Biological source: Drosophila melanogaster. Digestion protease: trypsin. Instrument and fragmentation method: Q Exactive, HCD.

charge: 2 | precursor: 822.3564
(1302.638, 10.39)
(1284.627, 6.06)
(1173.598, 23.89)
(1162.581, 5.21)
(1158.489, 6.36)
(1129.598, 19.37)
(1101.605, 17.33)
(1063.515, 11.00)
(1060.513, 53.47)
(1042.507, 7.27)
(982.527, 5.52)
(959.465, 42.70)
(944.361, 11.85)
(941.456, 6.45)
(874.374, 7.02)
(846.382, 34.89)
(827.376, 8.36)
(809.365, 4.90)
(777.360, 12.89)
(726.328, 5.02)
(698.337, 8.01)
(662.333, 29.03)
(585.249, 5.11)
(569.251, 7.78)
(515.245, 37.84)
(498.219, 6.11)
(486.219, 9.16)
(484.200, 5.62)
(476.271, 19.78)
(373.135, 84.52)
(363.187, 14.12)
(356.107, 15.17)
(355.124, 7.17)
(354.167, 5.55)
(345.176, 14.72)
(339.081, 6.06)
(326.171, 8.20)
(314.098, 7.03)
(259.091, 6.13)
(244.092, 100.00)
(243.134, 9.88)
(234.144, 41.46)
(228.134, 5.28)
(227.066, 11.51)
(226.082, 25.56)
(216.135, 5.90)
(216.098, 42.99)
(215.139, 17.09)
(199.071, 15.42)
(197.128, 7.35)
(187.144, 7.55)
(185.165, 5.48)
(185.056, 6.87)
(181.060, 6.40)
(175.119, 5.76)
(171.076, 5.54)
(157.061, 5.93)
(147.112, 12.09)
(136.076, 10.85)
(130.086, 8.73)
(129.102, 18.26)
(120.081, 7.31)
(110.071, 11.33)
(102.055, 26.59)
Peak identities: {"y1": 147.112, "y2": 234.144, "y3": 363.187, "y4": 476.271, "y6": 662.333, "y7": 777.360, "y8": 944.361, "y10": 1158.489, "b2": 244.092, "b3": 373.135, "b4": 486.219, "y1-H2O": 129.102, "y1-NH3": 130.086, "y2-H2O": 216.135, "y3-H2O": 345.176, "y8-H3PO4": 846.382, "y9-H3PO4": 959.465, "y10-H3PO4": 1060.513, "y11-H3PO4": 1173.598, "y12-H3PO4": 1302.638, "b2-H2O": 226.082, "b2-NH3": 227.066, "b3-H2O": 355.124, "b3-NH3": 356.107, "b5-H2O": 569.251, "a2": 216.098, "internal LT-CO": 187.144, "internal LT-H2O": 197.128, "internal LT": 215.139, "internal EL": 243.134, "internal EE": 259.091, "immonium E": 102.055}
Ranked matches: {"NEELTLS(ph)DGELESK": "near certain, 99%"}
Precursor error: +0.5 ppm
Matched intensity: 73%
Bond coverage: 10 of 13
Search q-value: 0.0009
Protein match: LD24714p (Prp40, Q9VQK5)
Protein positions: 779-792
Species: Drosophila melanogaster
Residues the ladder does not order: N1-E2, T5-L6, G9-E10